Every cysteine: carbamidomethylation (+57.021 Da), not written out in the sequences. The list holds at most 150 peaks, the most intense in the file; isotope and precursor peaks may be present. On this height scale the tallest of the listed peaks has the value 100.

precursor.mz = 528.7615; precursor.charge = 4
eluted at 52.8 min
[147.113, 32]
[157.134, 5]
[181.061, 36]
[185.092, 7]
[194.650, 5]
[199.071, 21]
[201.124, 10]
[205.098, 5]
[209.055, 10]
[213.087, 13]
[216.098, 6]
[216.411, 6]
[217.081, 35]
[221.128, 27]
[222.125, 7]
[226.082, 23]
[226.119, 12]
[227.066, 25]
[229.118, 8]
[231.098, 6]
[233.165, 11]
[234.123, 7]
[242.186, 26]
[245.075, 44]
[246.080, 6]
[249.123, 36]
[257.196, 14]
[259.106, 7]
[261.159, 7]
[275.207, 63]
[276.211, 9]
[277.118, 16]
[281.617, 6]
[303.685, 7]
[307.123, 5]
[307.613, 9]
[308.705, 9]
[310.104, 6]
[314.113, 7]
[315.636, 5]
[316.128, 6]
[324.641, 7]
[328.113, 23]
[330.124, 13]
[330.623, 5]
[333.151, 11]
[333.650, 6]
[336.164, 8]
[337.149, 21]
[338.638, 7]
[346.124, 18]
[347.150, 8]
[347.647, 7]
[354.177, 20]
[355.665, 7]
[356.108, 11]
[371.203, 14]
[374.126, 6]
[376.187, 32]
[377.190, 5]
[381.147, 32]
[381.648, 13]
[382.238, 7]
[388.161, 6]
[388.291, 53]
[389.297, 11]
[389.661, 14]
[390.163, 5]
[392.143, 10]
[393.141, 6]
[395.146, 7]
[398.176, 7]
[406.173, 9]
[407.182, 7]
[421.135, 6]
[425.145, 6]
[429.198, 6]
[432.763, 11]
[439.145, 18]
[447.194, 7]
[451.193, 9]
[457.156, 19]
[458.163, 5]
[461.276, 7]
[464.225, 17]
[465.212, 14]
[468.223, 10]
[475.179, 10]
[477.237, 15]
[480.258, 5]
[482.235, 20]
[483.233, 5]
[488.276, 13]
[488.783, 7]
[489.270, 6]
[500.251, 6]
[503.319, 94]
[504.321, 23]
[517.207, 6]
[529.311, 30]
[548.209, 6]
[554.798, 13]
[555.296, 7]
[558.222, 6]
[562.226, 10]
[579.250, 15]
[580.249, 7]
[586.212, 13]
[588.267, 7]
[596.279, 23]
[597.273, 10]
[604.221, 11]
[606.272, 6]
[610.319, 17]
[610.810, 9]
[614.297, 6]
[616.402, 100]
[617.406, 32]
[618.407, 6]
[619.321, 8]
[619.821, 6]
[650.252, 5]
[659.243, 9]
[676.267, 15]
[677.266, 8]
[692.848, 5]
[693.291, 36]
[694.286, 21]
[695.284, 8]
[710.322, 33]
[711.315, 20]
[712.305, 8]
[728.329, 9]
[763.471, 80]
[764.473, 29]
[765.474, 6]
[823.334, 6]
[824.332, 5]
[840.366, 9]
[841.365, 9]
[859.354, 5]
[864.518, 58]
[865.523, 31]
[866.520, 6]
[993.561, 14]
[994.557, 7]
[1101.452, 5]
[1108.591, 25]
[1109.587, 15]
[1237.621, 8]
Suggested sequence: ENKQNNFEDETFLDIKK
Estimated confidence: high
Close rivals: none in contention
Elemental formula: C92H142N24O33
Monoisotopic mass: 2111.0171 Da
Precursor mass error: -0.1 ppm
Bonds covered: 12 of 16
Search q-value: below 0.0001
Protein: Uncharacterized protein (IGS65_000545, A0AAX1K3T2)
Residues: 102-118
Organism: Streptococcus mutans
Precursor neutral mass: 2111.017 Da
Order not shown by the fragments: E1-Q4
Labelled peaks:
y1 +K	147.11
y2 +K	275.21
y3 +I	388.29
y3++	194.65
y4 +D	503.32
y5 +L	616.40
y5++	308.71
y6 +F	763.47
y6++	382.24
y7 +T	864.52
y7++	432.76
y8 +E	993.56
y9 +D	1108.59
y9++	554.80
y10 +E	1237.62
y10++	619.32
y11++ +F	692.85
b4	500.25
b6 +NN	728.33
y2-H2O	257.20
y8-H2O++	488.28
y10-H2O++	610.32
y10-NH3++	610.81
b2-H2O	226.08
b2-NH3	227.07
b3-H2O	354.18
b4-H2O	482.24
b5-H2O	596.28
b6-H2O	710.32
b6-H2O++	355.67
b7-H2O++	429.20
b9-H2O	1101.45
a2	216.10
internal-LD-CO	201.12
internal-ET-H2O	213.09
internal-ED-CO	217.08
internal-TF-CO	221.13
internal-LD	229.12
internal-ET	231.10
internal-FL-CO	233.17
internal-IK	242.19
internal-ED	245.08
internal-TF	249.12
internal-FE-H2O	259.11
internal-FL	261.16
internal-FE	277.12
internal-DET-H2O	328.11
internal-DET	346.12
internal-NKQ	371.20
internal-FLD	376.19
internal-FED	392.14
internal-TFLD	477.24
internal-FLDI	489.27
internal-ED 13C	246.08
y2 13C	276.21
internal-FLD 13C	377.19
y3 13C	389.30
y8-H2O++ 13C	488.78
y4 13C	504.32
y9++ 13C	555.30
y5 13C	617.41
y5 13C2	618.41
y10++ 13C	619.82
y6 13C	764.47
y6 13C2	765.47
y7 13C	865.52
y7 13C2	866.52
y8 13C	994.56
y9 13C	1109.59

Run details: Origin (species): Streptococcus mutans serotype C. Recorded for this sample: material: cytoplasmic membrane; medium: Terleckyj defined medium; genotype: wild type. Digestion of the proteins employed trypsin. Source instrument: Q Exactive HF.